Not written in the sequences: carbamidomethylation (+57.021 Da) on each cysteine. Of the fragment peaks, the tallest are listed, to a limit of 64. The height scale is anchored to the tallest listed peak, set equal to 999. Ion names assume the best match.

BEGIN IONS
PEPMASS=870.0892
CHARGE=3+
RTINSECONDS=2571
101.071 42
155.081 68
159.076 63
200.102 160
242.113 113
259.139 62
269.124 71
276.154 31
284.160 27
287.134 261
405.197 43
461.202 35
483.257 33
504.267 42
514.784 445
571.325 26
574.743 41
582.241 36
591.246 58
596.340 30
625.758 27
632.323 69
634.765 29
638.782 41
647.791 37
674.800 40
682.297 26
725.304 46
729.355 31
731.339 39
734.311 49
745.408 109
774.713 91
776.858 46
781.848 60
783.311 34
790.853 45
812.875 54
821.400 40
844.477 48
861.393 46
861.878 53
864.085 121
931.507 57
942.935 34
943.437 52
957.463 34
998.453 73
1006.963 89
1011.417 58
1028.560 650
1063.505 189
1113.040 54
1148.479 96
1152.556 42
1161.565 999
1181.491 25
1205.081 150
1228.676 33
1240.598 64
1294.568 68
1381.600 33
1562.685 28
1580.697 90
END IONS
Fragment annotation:
| m/z | ion |
|---|---|
| 276.154 | y2+ +EK |
| 405.197 | y3+ +E |
| 504.267 | y4+ +V |
| 632.323 | y5+ +Q |
| 745.408 | y6+ +L |
| 844.477 | y7+ +V |
| 931.507 | y8+ +S |
| 1028.560 | y9+ +P |
| 514.784 | y9++ |
| 571.325 | y10++ +L |
| 1228.676 | y11+ +S |
| 942.935 | y16++ |
| 1006.963 | y17++ +Q |
| 1063.505 | y18++ +L |
| 1113.040 | y19++ +V |
| 1161.565 | y20++ +P |
| 1205.081 | y21++ +S |
| 1240.598 | y22++ +A |
| 200.102 | b3+ +GAA |
| 287.134 | b4+ +S |
| 483.257 | b6+ +PV |
| 596.340 | b7+ +L |
| 734.311 | b14++ |
| 1580.697 | b15+ +L |
| 790.853 | b15++ |
| 998.453 | y17-NH3++ |
| 1152.556 | y20-H2O++ |
| 269.124 | b4-H2O+ |
| 725.304 | b14-H2O++ |
| 1562.685 | b15-H2O+ |
| 781.848 | b15-H2O++ |
| 101.071 | a2+ |
| 259.139 | a4+ |
| 864.085 | precursor-H2O+++ |
| 159.076 | AS internal |
| 284.160 | SPV internal |
| 943.437 | y16++ M+1 |
Match: GAASPVLQEDHCDSLPSVLQVEEK, 99%
Molecular formula: C110H178N30O41S; Theoretical neutral mass: 2607.2486 Da; Mass error: -1.1 ppm; Matched intensity: 78%; Backbone bonds with an ion: 17 of 23; Measured neutral mass: 2607.246 Da; Residues the ladder does not order: G1-A2, E9-D13, E23-K24

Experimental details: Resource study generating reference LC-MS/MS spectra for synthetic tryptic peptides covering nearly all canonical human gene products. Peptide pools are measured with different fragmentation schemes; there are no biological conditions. Conditions of this sample: run type: standard. Fragmentation | HCD. The sample consists of synthetic peptides.